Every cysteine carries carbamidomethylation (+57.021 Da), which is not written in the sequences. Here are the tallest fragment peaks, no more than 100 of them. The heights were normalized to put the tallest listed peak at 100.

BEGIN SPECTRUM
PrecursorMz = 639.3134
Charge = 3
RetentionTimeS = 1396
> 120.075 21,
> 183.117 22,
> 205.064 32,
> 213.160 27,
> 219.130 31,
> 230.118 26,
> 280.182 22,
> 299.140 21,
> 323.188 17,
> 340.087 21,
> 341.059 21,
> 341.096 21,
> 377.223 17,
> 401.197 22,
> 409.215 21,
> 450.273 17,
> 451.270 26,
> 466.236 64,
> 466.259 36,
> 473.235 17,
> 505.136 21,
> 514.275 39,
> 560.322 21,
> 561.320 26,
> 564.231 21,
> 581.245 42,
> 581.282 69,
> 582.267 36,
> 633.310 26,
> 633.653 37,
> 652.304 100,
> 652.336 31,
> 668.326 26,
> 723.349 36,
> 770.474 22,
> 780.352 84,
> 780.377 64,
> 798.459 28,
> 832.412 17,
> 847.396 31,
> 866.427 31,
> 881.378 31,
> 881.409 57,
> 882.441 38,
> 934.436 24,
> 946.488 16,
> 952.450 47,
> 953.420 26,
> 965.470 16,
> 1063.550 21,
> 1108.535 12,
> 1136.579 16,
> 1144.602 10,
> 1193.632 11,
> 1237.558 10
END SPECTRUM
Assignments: 409.22 = y(3) +YAR, 466.24 = y(4) +G, 652.30 = y(6) +AD, 723.35 = y(7) +A, 780.35 = y(8) +G, 881.41 = y(9) +T, 952.45 = y(10) +A, 1108.54 = y(12) +GV, 1237.56 = y(13) +E, 205.06 = b(2) +GM[+15.9949], 1136.58 = b(11), 564.23 = y(5)-NH3, 934.44 = y(10)-H2O, 514.28 = b(5)-H2O, 847.40 = b(8)-H2O, 946.49 = b(9)-H2O, 633.31 = parent-H2O+++
Putative peptide: GM[+15.9949]LTLFEGVATGAADGYAR (99%)
Mods: oxidation on M2 | Molecular formula: C83H130N22O28S | Precursor error: +2.0 ppm | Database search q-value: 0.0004

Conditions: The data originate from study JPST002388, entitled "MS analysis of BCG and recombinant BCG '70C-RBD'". Sample conditions: organism: Mycobacterium bovis BCG; medium: Sauton medium; extract: SDS-PAGE gel band, in-gel trypsin digest. The protein sample was treated with trypsin for digestion. Measurements were performed with TripleTOF 5600 as the instrument.